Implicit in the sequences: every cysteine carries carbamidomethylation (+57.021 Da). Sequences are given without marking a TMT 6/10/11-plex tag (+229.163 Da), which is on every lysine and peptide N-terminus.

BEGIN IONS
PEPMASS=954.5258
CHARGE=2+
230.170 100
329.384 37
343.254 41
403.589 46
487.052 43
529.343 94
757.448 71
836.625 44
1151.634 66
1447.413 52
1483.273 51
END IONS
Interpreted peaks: {"intact tag": 230.170, "b2": 529.343, "b4": 757.448, "b1": 343.254}
Candidate sequences: {"LWLDGYSVTDAVALR": "60%"}

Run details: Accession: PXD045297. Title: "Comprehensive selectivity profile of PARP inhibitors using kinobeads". The sample derives from Homo sapiens. Conditions of this sample: material: lysate mix of HEK293, K-562, HepG2 cells and placenta; method: kinobeads pull-down, TMT labelled. Cleavage enzyme: trypsin.